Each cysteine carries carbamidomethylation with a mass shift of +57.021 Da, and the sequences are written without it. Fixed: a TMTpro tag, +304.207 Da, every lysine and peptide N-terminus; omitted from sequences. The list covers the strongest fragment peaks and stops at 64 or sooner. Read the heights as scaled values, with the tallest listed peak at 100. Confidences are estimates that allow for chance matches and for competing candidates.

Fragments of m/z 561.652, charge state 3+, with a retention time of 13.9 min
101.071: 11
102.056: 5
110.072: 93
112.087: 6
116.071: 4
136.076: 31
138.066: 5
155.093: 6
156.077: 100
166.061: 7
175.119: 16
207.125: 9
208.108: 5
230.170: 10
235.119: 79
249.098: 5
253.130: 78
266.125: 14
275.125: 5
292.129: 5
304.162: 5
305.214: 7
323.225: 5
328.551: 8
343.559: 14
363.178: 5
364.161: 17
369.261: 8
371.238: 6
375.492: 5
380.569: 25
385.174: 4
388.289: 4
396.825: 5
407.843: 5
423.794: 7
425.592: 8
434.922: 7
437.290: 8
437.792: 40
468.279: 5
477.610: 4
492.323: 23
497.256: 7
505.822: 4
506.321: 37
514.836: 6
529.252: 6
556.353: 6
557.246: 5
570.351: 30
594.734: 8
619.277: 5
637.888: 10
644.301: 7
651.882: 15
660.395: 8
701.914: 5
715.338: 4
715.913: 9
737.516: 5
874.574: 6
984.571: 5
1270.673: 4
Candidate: KHHQYQPH
Posterior probability: 99%
PTMs: only the fixed ones
Elemental formula: C64[13C]14H117N19[15N]4O18
Share of listed intensity explained: 66%
Protein: E3 SUMO-protein ligase CBX4 (CBX4, O00257)
Residues: 126-133
Organism: Homo sapiens
Observed mass: 1681.934 Da
Specificity: one end was not made by the enzyme
Residues whose order the peaks leave open: none
Fragment annotation: 156.08 y1; 110.07 immonium H; 235.12 y2-H2O; 253.13 y2; 437.79 b2(2+); 506.32 b3(2+); 136.08 immonium Y; 570.35 b4(2+); 364.16 y3-NH3; 651.88 b5(2+); 266.13 HQ internal; 101.07 immonium Q; 715.91 b6(2+); 369.26 b1(2+); 305.21 cleaved tag; 874.57 b2; 363.18 y3-H2O; 292.13 QY internal; 737.52 b1; 275.13 HH internal; 557.25 HQYQ internal; 138.07 y1-H2O

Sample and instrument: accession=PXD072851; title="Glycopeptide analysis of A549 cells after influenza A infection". Sample conditions: organism: Homo sapiens; influenza A virus; strain: A549; material: cells; fraction: F13. enzyme=trypsin. The fragments were produced by HCD.